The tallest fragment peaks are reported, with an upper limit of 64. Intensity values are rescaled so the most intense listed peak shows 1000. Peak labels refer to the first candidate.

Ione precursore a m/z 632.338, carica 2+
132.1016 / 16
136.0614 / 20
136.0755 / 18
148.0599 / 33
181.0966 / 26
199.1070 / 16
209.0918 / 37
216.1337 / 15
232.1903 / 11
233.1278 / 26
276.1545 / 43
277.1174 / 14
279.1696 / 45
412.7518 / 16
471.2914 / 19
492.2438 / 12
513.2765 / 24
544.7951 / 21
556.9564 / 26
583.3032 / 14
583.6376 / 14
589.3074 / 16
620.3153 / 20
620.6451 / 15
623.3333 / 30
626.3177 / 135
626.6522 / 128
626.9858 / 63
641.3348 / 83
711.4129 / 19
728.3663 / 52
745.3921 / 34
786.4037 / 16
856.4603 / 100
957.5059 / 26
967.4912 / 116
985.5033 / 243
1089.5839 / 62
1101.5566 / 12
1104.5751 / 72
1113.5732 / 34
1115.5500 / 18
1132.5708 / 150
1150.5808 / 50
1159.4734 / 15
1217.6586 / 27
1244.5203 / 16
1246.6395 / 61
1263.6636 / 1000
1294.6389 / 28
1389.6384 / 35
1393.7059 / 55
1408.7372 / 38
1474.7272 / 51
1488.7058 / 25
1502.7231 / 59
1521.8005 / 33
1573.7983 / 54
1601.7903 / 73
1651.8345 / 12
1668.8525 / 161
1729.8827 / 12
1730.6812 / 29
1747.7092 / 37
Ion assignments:
m/z 1263.66: parent
m/z 985.50: b8
m/z 1132.57: b9
m/z 967.49: b8-H2O
m/z 856.46: b7
m/z 641.33: b5
m/z 1104.58: a9
m/z 728.37: b6
m/z 279.17: y2
m/z 623.33: y5
m/z 957.51: a8
m/z 513.28: b4
m/z 1115.55: b9-NH3
m/z 132.10: y1
m/z 492.24: internal-SKEF
Interpretation: NRELQSKEFL
Estimated confidence: high
Not ruled out: none in contention
Formula: C55H90N16O18
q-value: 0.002
Source protein: Equilibrative nucleobase transporter 1 (SLC43A3, Q8NBI5)
Protein positions: 243-252
Observed mass: 1262.661 Da

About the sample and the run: The study covers Homo sapiens and Human immunodeficiency virus 1. Experimental condition: strain: CD4.221-C*12:02; material: B lymphoblastoid cells; treatment: HIV-1 NL4-3 infection; genotype: virus wild type; time: 3 days post infection; extract: HLA class I peptides (W6/32 immunoprecipitation); fraction: even fraction pool. The peptides went into the measurement without being digested by a protease. Run on Q Exactive HF.